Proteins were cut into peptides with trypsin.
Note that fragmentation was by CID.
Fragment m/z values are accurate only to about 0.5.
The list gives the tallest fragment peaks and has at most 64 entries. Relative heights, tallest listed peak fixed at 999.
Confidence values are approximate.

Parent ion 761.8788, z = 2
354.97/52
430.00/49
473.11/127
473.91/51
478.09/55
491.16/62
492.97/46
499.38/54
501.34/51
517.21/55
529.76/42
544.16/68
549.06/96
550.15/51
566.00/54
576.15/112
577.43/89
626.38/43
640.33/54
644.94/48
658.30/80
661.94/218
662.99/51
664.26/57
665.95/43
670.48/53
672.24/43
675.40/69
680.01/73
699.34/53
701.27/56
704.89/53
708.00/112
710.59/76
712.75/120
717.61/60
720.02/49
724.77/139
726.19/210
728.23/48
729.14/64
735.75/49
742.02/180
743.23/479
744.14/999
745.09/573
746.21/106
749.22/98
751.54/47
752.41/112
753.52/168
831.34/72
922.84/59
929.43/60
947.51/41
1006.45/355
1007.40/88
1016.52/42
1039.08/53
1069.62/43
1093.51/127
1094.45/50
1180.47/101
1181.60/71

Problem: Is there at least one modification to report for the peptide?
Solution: Nope.

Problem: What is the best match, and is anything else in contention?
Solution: TVAASSPYAVAQDSR
Match confidence: 99%

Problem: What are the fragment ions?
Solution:
1006.45	y(9)
661.94	y(13)^2+
1093.51	y(10)
576.15	y(5)
1180.47	y(11)
1007.40	y(9) M+1
658.30	y(6)-17
1181.60	y(11) M+1
675.40	y(6)
929.43	b(10)-18
517.21	b(6)
1094.45	y(10) M+1
728.23	y(7)-18
947.51	b(10)

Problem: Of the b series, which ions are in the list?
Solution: b6 and b10.

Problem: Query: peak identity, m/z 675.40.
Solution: At m/z 675.40 the ion is y(6), which denotes the last 6 residues (VAQDSR), charge 1+.

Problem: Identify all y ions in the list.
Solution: y5, y6, y9, y10, y11 and y13.